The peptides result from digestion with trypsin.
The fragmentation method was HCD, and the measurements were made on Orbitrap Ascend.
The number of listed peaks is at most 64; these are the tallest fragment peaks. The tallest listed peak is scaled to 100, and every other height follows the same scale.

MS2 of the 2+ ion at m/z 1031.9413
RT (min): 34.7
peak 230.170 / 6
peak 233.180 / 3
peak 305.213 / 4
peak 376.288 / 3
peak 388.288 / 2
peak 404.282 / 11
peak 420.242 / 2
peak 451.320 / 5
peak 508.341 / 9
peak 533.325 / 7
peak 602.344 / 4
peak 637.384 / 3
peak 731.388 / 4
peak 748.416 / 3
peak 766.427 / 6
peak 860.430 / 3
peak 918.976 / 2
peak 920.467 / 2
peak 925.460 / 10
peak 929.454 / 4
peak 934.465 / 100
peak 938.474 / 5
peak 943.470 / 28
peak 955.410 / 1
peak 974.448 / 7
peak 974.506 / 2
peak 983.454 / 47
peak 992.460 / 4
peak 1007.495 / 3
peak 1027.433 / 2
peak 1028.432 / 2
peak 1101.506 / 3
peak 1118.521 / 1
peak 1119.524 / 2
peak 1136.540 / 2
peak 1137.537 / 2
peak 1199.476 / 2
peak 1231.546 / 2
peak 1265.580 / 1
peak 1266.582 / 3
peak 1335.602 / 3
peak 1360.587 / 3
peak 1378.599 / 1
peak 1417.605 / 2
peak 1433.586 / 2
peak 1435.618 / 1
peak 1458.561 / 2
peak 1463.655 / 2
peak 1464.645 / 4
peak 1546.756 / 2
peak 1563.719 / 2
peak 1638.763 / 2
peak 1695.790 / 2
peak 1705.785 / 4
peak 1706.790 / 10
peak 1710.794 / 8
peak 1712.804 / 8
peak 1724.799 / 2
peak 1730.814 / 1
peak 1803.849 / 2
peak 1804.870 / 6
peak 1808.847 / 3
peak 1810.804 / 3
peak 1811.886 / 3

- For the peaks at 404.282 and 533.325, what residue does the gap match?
  The spacing of 129.043 matches glutamate (E), whose residue mass is 129.043.

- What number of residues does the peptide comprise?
  Residue count: 12.

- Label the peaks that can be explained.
  451.32: y1
508.34: y2
637.38: y3
766.43: y4
938.47: y6
404.28: b1
533.33: b2
748.42: y4-H2O
920.47: y6-H2O
1007.50: y7-H3PO4
1136.54: y8-H3PO4
1265.58: y9-H3PO4
602.34: b3-H3PO4
731.39: b4-H3PO4
860.43: b5-H3PO4
1027.43: b6-H3PO4
1199.48: b8-H3PO4
376.29: a1
305.21: whole tag
1028.43: b6-H3PO4 13C
1137.54: y8-H3PO4 13C

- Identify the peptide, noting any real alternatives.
  [TMTpro]-VES[Phospho]EES[Phospho]GDEEGK[TMTpro] 99%

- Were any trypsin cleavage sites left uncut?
  There are none.

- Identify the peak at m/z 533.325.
  m/z: 533.325 | Ion: b2 | Description: the first 2 residues (VE), charge 1+

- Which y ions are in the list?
  y1, y2, y3, y4 and y6.